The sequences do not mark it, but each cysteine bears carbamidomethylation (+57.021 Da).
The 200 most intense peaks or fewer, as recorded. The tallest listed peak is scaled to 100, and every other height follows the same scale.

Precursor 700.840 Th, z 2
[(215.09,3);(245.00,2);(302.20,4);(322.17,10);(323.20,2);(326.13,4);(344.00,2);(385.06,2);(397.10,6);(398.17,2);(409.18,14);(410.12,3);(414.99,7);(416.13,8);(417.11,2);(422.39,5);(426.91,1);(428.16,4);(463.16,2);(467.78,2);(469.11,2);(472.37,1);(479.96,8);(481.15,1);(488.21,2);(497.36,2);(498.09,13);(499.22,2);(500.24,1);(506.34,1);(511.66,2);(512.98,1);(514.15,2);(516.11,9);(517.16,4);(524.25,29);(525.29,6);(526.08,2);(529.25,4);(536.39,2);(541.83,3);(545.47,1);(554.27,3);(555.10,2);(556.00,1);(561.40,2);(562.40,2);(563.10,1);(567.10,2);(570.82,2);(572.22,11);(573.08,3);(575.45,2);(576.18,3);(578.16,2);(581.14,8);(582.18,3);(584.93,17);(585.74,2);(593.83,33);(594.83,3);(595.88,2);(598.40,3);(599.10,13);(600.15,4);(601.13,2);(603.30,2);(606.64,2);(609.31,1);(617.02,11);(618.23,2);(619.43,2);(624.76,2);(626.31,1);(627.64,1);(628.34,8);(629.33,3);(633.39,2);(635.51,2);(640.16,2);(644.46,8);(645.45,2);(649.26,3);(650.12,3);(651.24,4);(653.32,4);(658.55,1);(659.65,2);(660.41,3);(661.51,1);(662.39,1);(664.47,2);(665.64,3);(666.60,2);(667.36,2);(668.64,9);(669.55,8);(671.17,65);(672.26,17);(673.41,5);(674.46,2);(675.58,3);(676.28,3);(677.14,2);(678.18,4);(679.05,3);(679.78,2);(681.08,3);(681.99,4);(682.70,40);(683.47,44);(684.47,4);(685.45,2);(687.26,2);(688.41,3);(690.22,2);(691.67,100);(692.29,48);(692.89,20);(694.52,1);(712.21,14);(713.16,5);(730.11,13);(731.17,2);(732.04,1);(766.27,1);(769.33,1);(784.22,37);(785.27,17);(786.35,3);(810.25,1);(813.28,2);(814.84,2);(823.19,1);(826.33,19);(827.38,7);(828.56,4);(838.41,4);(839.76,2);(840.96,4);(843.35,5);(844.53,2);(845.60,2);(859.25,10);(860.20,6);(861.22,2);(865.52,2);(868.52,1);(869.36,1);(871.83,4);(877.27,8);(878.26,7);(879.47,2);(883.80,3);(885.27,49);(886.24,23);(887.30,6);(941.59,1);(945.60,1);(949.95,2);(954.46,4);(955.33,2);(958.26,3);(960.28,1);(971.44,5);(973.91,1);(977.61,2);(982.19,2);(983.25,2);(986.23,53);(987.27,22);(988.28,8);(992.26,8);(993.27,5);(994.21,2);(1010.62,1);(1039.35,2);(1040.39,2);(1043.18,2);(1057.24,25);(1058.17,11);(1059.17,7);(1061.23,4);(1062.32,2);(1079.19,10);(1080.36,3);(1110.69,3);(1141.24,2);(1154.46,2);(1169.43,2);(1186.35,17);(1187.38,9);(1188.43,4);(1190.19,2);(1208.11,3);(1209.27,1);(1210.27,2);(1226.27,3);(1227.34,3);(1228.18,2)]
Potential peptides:
1) LTEATTLM[Oxidation]DSFR	0.99
Modifications: oxidation on M8
Calculated monoisotopic mass: 1399.6653 Da
Intensity explained: 55%
Bonds covered: 10 of 11
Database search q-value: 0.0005
Protein: Fimbrial protein (pilE_2, A0ABN9I2D5)
Location: 46-57
Precursor neutral mass: 1399.665 Da
Residues whose order the peaks leave open: F11-R12
What each peak is:
ion	m/z
prec-18^2+	691.67
y5	671.17
y8	986.23
y7	885.27
y6	784.22
y10^2+	593.83
y4	524.25
y9	1057.24
y7 M+1	886.24
y8 M+1	987.27
y6 M+1	785.27
y5 M+1	672.26
y10	1186.35
y3	409.18
b7-18	712.21
b7	730.11
b5-18	498.09
b6-18	599.10
y9 M+1	1058.17
b6	617.02
b10	1079.19
y2	322.17
b8-18	859.25
y10 M+1	1187.38
b5	516.11
y11^2+	644.46
b8	877.27
b9	992.26
b4	414.99
y4 M+1	525.29
b8-18 M+1	860.20
b4-18	397.10
b9 M+1	993.27
b7-18 M+1	713.16
b3-18	326.13
b6-18 M+1	600.15
b5 M+1	517.16
y3 M+1	410.12
b2	215.09
b10 M+1	1080.36
b3	344.00
y9-18	1039.35
b7 M+1	731.17
b5-18 M+1	499.22
y9-18 M+1	1040.39
b4-18 M+1	398.17

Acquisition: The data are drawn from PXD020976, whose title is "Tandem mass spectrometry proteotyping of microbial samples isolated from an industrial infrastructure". Enzyme: trypsin. The instrument was LTQ Orbitrap. Fragment masses are of low resolution, good to about 0.5 m/z.